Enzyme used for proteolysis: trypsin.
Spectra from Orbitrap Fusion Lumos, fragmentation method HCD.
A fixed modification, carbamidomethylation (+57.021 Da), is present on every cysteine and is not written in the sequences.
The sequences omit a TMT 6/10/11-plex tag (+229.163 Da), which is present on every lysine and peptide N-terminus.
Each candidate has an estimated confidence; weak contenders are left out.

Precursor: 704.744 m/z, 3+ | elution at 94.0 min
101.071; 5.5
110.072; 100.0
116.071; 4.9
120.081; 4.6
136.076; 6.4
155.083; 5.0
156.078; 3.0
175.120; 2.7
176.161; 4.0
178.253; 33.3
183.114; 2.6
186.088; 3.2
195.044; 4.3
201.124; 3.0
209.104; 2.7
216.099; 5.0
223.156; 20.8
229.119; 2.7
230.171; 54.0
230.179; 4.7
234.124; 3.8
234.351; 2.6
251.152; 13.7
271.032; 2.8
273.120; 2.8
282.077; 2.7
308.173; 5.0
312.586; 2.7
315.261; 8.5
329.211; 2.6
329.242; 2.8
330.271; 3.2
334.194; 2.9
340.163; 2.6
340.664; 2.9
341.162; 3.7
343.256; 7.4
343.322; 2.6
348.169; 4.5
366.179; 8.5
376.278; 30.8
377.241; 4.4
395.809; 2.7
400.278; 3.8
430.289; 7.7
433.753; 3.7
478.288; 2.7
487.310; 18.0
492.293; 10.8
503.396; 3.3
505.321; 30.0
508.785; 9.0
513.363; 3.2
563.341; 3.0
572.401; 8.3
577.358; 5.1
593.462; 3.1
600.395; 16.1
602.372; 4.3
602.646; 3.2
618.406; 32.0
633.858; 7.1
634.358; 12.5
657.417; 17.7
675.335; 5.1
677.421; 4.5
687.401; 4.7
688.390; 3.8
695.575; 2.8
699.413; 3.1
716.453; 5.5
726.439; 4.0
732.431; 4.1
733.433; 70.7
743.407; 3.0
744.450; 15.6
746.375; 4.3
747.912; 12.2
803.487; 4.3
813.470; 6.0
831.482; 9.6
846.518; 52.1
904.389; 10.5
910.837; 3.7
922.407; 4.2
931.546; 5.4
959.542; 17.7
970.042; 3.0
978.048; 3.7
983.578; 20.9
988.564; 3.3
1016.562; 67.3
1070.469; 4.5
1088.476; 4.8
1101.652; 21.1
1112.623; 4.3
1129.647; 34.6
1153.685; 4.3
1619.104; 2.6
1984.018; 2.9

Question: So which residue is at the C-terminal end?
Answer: Lysine, written K.

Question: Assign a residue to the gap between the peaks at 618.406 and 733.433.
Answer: A residue mass of 115.027, that of aspartate (D), matches the observed gap of 115.027.

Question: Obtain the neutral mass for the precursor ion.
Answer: The expression (m/z − 1.00728) × 3 evaluates to 2111.210 Da.

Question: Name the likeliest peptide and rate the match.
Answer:
#1 LSGLGSSQGIHIDIEK: high

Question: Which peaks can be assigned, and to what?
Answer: 101.07 = Imm-Q; 110.07 = Imm-H; 186.09 = internal QG; 201.12 = internal ID-CO; 216.10 = internal SQ; 223.16 = internal IH-CO; 229.12 = internal ID; 230.17 = whole tag; 251.15 = internal IH; 273.12 = internal SQG; 308.17 = internal GIH; 315.26 = a1; 343.26 = b1; 366.18 = internal HID; 376.28 = y1; 430.29 = b2; 487.31 = b3; 492.29 = y6++; 505.32 = y2; 572.40 = a4; 600.40 = b4; 618.41 = y3; 633.86 = b11++; 657.42 = b5; 716.45 = a6; 726.44 = b6-H2O; 733.43 = y4; 744.45 = b6; 747.91 = b13++; 803.49 = a7; 831.48 = b7; 846.52 = y5; 931.55 = a8; 959.54 = b8; 983.58 = y6; 988.56 = a9; 1016.56 = b9; 1101.65 = a10; 1112.62 = b10-NH3; 1129.65 = b10; 1153.69 = y8

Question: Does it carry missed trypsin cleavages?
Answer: None present.